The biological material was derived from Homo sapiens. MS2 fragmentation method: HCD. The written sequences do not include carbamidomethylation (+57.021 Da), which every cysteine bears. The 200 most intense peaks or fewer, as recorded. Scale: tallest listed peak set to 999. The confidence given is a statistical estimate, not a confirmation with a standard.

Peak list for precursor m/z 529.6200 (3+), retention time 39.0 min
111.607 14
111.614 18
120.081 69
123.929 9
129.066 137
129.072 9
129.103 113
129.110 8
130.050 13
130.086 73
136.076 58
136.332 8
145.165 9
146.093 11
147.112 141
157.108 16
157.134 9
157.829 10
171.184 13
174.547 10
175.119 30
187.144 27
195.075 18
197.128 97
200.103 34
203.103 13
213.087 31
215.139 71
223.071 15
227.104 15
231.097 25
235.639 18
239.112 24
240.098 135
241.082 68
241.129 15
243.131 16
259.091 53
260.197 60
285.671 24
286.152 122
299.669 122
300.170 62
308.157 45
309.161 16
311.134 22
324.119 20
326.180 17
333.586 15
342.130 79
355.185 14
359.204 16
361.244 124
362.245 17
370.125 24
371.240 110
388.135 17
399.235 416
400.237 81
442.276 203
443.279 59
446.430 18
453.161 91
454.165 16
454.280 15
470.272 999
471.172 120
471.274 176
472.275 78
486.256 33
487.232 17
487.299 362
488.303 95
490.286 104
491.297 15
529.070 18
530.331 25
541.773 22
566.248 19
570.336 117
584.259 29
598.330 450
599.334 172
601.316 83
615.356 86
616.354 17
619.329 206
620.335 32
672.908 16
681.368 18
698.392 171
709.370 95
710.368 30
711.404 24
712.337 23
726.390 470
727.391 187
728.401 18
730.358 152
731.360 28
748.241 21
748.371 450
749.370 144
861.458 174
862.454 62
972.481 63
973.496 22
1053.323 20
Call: RELAQQIEEETIK, good, 90%
PTMs: none
Monoisotopic mass: 1585.8312 Da
Mass error: +4.4 ppm
Intensity explained: 75%
Neutral mass: 1585.838 Da
Order not fixed by the main ion series: R1-E2
Peak labels: 470.272 (b4), 726.390 (b6), 598.330 (b5), 748.371 (y6), 399.235 (b3), 619.329 (y5), 442.276 (a4), 727.391 (b6 isotope), 471.274 (b4 isotope), 861.458 (y7), 599.334 (b5 isotope), 698.392 (a6), 730.358 (y6-H2O), 749.370 (y6 isotope), 147.112 (y1), 361.244 (y3), 299.669 (b5++), 286.152 (b2), 570.336 (a5), 129.103 (y1-H2O), 371.240 (a3), 490.286 (y4), 197.128 (int TI-H2O), 601.316 (y5-H2O), 400.237 (b3 isotope), 472.275 (y4-H2O), 130.086 (y1-NH3), 215.139 (int TI), 241.082 (int EE-H2O), 972.481 (y8-NH3), 300.170 (b5++ isotope), 862.454 (y7 isotope), 260.197 (y2), 443.279 (a4 isotope), 259.091 (int EE), 200.103 (int AQ), 486.256 (y8-H2O++), 620.335 (y5 isotope), 213.087 (int ET-H2O), 731.360 (y6-H2O isotope), 187.144 (int TI-CO), 231.097 (int ET), 370.125 (int EEE-H2O), 235.639 (b4++), 362.245 (y3 isotope), 388.135 (int EEE), 355.185 (b6-NH3++), 203.103 (int ET-CO)